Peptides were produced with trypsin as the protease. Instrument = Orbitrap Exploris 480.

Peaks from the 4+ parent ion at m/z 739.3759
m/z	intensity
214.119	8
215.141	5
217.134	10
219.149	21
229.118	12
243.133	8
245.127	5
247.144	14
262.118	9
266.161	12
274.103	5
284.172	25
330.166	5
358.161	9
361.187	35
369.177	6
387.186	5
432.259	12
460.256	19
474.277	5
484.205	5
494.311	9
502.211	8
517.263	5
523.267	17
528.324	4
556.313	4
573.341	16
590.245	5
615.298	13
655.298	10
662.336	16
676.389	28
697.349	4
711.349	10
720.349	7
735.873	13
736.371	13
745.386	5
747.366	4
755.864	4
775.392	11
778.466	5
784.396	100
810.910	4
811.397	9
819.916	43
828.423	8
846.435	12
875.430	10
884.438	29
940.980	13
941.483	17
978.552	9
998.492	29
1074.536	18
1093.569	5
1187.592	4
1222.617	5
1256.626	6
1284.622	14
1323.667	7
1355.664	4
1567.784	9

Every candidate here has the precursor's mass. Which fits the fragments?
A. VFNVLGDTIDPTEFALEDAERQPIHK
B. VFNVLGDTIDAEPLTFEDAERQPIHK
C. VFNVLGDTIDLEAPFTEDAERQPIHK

Best fit: C

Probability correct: 99%
Marked peaks: internal-NV = 214.12, internal-TI = 215.14, internal-PF-CO = 217.13, a2 = 219.15, internal-ID = 229.12, internal-LE = 243.13, internal-PF = 245.13, b2 = 247.14, internal-FN = 262.12, y2-H2O = 266.16, internal-GDT = 274.10, y2 = 284.17, internal-DTI = 330.17, internal-DLE = 358.16, b3 = 361.19, internal-LGDT = 387.19, a4 = 432.26, b4 = 460.26, y4 = 494.31, y13^3 = 523.27, b5-NH3 = 556.31, b5 = 573.34, internal-PFTED = 590.25, y11^2 = 662.34, y12^2 = 735.87, y12^2 isotope = 736.37, b7 = 745.39, y13-H2O^2 = 775.39, y6 = 778.47, y13^2 = 784.40, y14-H2O^2 = 810.91, y14-NH3^2 = 811.40, y14^2 = 819.92, b8-H2O = 828.42, b8 = 846.44, y15-H2O^2 = 875.43, y15^2 = 884.44, y16^2 = 940.98, y16^2 isotope = 941.48, y8 = 978.55, y17^2 = 998.49, b10 = 1074.54, y9 = 1093.57, y10 = 1222.62, y11 = 1323.67, y13 = 1567.78